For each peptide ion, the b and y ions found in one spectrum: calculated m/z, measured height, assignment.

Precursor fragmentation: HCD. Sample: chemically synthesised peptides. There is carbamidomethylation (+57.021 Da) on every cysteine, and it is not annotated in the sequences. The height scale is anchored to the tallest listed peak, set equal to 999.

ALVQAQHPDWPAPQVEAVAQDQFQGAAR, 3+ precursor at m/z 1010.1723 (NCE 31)
175.119 (219) "y(1)", 185.128 (148) "b(2)", 246.156 (211) "y(2)"
284.197 (75) "b(3)", 317.193 (52) "y(3)", 374.215 (365) "y(4)"
412.255 (27) "b(4)", 502.273 (164) "y(5)", 510.746 (27) "y(9)(2+)"
573.788 (32) "b(10)(2+)", 611.351 (78) "b(6)", 622.315 (154) "b(11)(2+)"
649.342 (244) "y(6)", 657.833 (70) "b(12)(2+)", 706.359 (74) "b(13)(2+)"
748.410 (320) "b(7)", 770.389 (96) "b(14)(2+)", 777.400 (383) "y(7)"
819.923 (93) "b(15)(2+)", 857.929 (125) "y(16)(2+)", 884.444 (48) "b(16)(2+)"
892.427 (480) "y(8)", 893.448 (233) "y(17)(2+)", 919.963 (56) "b(17)(2+)"
960.490 (188) "b(9)", 1020.486 (518) "y(9)", 1091.523 (999) "y(10)"
1092.527 (720) "y(20)(2+)", 1146.569 (343) "b(10)", 1190.588 (328) "b(22)(2+)"
1190.591 (328) "y(11)", 1261.628 (256) "y(12)", 1314.659 (789) "b(12)"
1390.671 (249) "y(13)", 1489.739 (102) "y(14)", 1539.770 (83) "b(14)"
1714.851 (48) "y(16)"

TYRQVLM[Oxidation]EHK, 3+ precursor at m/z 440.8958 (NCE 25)
147.113 (137) "y(1)", 211.113 (21) "b(3)(2+)", 265.118 (100) "b(2)"
275.143 (176) "b(4)(2+)", 280.628 (73) "y(4)(2+)", 284.172 (215) "y(2)"
324.677 (276) "b(5)(2+)", 337.171 (180) "y(5)(2+)", 381.219 (120) "b(6)(2+)"
413.214 (148) "y(3)", 421.219 (88) "b(3)", 528.785 (714) "y(8)(2+)"
549.278 (434) "b(4)", 560.250 (999) "y(4)", 587.787 (138) "b(9)(2+)"
610.316 (909) "y(9)(2+)", 648.346 (878) "b(5)", 673.334 (691) "y(5)"
761.430 (96) "b(6)", 772.402 (43) "y(6)", 1037.508 (24) "b(8)"

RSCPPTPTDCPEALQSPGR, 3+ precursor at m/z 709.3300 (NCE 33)
165.100 (6) "y(3)(2+)", 175.119 (53) "y(1)", 202.589 (8) "b(3)(2+)"
232.140 (9) "y(2)", 244.140 (25) "b(2)", 251.116 (10) "b(4)(2+)"
329.188 (219) "y(6)(2+)", 329.193 (219) "y(3)", 350.166 (83) "b(6)(2+)"
404.171 (372) "b(3)", 416.225 (390) "y(4)", 449.216 (12) "b(8)(2+)"
477.754 (375) "y(9)(2+)", 501.224 (50) "b(4)", 506.729 (36) "b(9)(2+)"
544.284 (397) "y(5)", 557.769 (66) "y(10)(2+)", 586.745 (108) "b(10)(2+)"
598.277 (12) "b(5)", 635.271 (34) "b(11)(2+)", 657.368 (404) "y(6)"
699.324 (885) "b(6)", 699.792 (61) "b(12)(2+)", 714.333 (117) "y(13)(2+)"
728.405 (506) "y(7)", 735.311 (90) "b(13)(2+)", 791.853 (11) "b(14)(2+)"
857.448 (206) "y(8)", 861.909 (55) "y(16)(2+)", 897.425 (98) "b(8)"
954.500 (999) "y(9)", 1012.452 (492) "b(9)", 1114.531 (128) "y(10)"
1172.482 (274) "b(10)", 1229.558 (91) "y(11)", 1330.606 (14) "y(12)"
1398.578 (12) "b(12)", 1427.658 (49) "y(13)", 1469.615 (13) "b(13)"

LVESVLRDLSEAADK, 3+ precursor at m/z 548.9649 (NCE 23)
147.113 (5) "y(1)", 213.160 (239) "b(2)", 262.140 (4) "y(2)"
310.648 (2) "y(6)(2+)", 333.177 (3) "y(3)", 342.202 (26) "b(3)"
367.190 (1) "y(7)(2+)", 399.248 (9) "b(7)(2+)", 404.214 (8) "y(4)"
429.234 (6) "b(4)", 456.761 (6) "b(8)(2+)", 502.754 (12) "y(9)(2+)"
513.303 (7) "b(9)(2+)", 528.303 (5) "b(5)", 533.257 (6) "y(5)"
556.819 (4) "b(10)(2+)", 559.296 (53) "y(10)(2+)", 608.830 (22) "y(11)(2+)"
620.289 (23) "y(6)", 641.387 (1) "b(6)", 652.346 (140) "y(12)(2+)"
656.859 (1) "b(12)(2+)", 692.378 (1) "b(13)(2+)", 716.868 (999) "y(13)(2+)"
733.373 (3) "y(7)", 766.402 (122) "y(14)(2+)", 848.400 (5) "y(8)"
912.515 (4) "b(8)", 1025.599 (1) "b(9)"

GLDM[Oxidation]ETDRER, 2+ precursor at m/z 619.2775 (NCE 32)
171.113 (244) "b(2)", 175.119 (544) "y(1)", 286.140 (280) "b(3)"
304.162 (161) "y(2)", 338.672 (183) "y(5)(2+)", 403.194 (78) "y(6)(2+)"
433.175 (41) "b(4)", 460.263 (713) "y(3)", 467.700 (70) "b(8)(2+)"
476.711 (999) "y(7)(2+)", 534.225 (218) "y(8)(2+)", 676.337 (40) "y(5)"
778.292 (105) "b(7)", 934.393 (33) "b(8)", 1063.436 (140) "b(9)"

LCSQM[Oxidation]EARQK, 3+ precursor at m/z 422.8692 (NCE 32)
147.113 (340) "y(1)", 274.122 (157) "b(2)", 389.697 (146) "y(6)(2+)"
431.272 (170) "y(3)", 497.243 (999) "y(8)(2+)", 502.310 (363) "y(4)"
577.258 (896) "y(9)(2+)", 631.352 (463) "y(5)", 778.388 (460) "y(6)"
906.446 (147) "y(7)"

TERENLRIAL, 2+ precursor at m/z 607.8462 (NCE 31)
132.102 (165) "y(1)", 203.139 (419) "y(2)", 231.098 (359) "b(2)"
450.238 (726) "b(7)(2+)", 492.801 (999) "y(8)(2+)", 542.299 (544) "b(9)(2+)"
699.451 (304) "y(6)", 828.494 (611) "y(7)"

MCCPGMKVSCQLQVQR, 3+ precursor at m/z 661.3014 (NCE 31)
175.119 (42) "y(1)", 292.078 (334) "b(2)", 303.178 (60) "y(2)"
402.246 (77) "y(3)", 452.109 (162) "b(3)", 530.305 (203) "y(4)"
623.340 (81) "y(10)(2+)", 643.389 (65) "y(5)", 717.371 (65) "y(12)(2+)"
765.898 (999) "y(13)(2+)", 845.913 (647) "y(14)(2+)", 925.928 (191) "y(15)(2+)"
931.478 (69) "y(7)", 1018.510 (361) "y(8)", 1117.578 (183) "y(9)"

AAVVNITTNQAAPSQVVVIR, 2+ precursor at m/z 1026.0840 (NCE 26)
175.119 (128) "y(1)", 242.150 (104) "b(3)", 288.203 (108) "y(2)"
341.218 (75) "b(4)", 387.271 (148) "y(3)", 455.261 (71) "b(5)"
486.340 (103) "y(4)", 568.345 (214) "b(6)", 585.408 (51) "y(5)"
669.393 (89) "b(7)", 742.415 (16) "y(14)(2+)", 770.441 (21) "b(8)"
800.499 (19) "y(7)", 884.484 (27) "b(9)", 897.552 (999) "y(8)"
968.589 (392) "y(9)", 1012.542 (123) "b(10)", 1039.626 (368) "y(10)"
1083.579 (112) "b(11)", 1154.616 (198) "b(12)", 1167.684 (142) "y(11)"
1281.727 (147) "y(12)", 1382.775 (122) "y(13)", 1483.823 (277) "y(14)"
1710.950 (21) "y(16)"

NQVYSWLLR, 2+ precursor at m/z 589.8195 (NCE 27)
175.119 (79) "y(1)", 243.109 (942) "b(2)", 288.203 (92) "y(2)"
337.703 (2) "y(5)(2+)", 342.177 (410) "b(3)", 401.287 (104) "y(3)"
419.235 (15) "y(6)(2+)", 468.769 (4) "y(7)(2+)", 505.241 (21) "b(4)"
532.798 (11) "y(8)(2+)", 587.366 (124) "y(4)", 592.273 (7) "b(5)"
674.398 (336) "y(5)", 778.352 (3) "b(6)", 837.462 (999) "y(6)"
891.436 (3) "b(7)", 936.530 (756) "y(7)", 1064.589 (5) "y(8)"

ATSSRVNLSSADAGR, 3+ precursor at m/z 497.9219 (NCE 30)
173.092 (156) "b(2)", 175.119 (75) "y(1)", 232.140 (15) "y(2)"
303.178 (230) "y(3)", 418.204 (122) "y(4)", 489.242 (176) "y(5)"
503.257 (43) "b(5)", 573.305 (43) "y(11)(2+)", 576.274 (251) "y(6)"
616.821 (125) "y(12)(2+)", 660.337 (999) "y(13)(2+)", 663.306 (287) "y(7)"
710.861 (163) "y(14)(2+)", 716.369 (179) "b(7)", 776.390 (42) "y(8)"
829.453 (23) "b(8)", 890.433 (22) "y(9)", 916.485 (19) "b(9)"

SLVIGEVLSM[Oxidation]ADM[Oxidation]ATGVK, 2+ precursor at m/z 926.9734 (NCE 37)
147.113 (137) "y(1)", 201.123 (999) "b(2)", 246.181 (20) "y(2)"
300.192 (491) "b(3)", 303.203 (112) "y(3)", 404.250 (148) "y(4)"
413.276 (34) "b(4)", 470.297 (26) "b(5)", 475.287 (123) "y(5)"
599.340 (84) "b(6)", 622.323 (140) "y(6)", 698.408 (23) "b(7)"
737.350 (84) "y(7)", 808.387 (107) "y(8)", 955.422 (40) "y(9)"
1042.454 (122) "y(10)", 1155.538 (98) "y(11)"

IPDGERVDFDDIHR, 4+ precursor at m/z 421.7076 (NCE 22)
156.593 (9) "y(2)(2+)", 175.119 (12) "y(1)", 211.144 (8) "b(2)"
213.135 (68) "y(3)(2+)", 270.648 (11) "y(4)(2+)", 312.178 (31) "y(2)"
326.171 (1) "b(3)", 328.162 (3) "y(5)(2+)", 391.532 (2) "y(9)(3+)"
401.696 (9) "y(6)(2+)", 425.262 (15) "y(3)", 441.719 (2) "b(8)(2+)"
453.553 (19) "y(11)(3+)", 459.209 (5) "y(7)(2+)", 491.895 (76) "y(12)(3+)"
503.904 (2) "b(13)(3+)", 508.743 (2) "y(8)(2+)", 512.235 (2) "b(5)"
515.254 (2) "b(9)(2+)", 524.246 (999) "y(13)(3+)", 540.289 (15) "y(4)"
572.767 (5) "b(10)(2+)", 586.794 (3) "y(9)(2+)", 630.281 (34) "b(11)(2+)"
651.315 (2) "y(10)(2+)", 655.316 (7) "y(5)", 679.826 (54) "y(11)(2+)"
737.339 (72) "y(12)(2+)", 802.384 (7) "y(6)", 917.411 (2) "y(7)"
1259.554 (2) "b(11)"

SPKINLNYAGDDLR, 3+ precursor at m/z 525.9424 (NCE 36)
157.097 (101) "b(3)(2+)", 175.119 (144) "y(1)", 185.092 (59) "b(2)"
288.203 (999) "y(2)", 313.187 (49) "b(3)", 327.203 (27) "b(6)(2+)"
384.224 (37) "b(7)(2+)", 403.230 (200) "y(3)", 426.271 (77) "b(4)"
465.756 (30) "b(8)(2+)", 518.257 (48) "y(4)", 540.314 (294) "b(5)"
575.278 (833) "y(5)", 646.315 (500) "y(6)", 653.398 (236) "b(6)"
767.441 (203) "b(7)", 809.379 (212) "y(7)", 923.422 (40) "y(8)"
930.504 (27) "b(8)"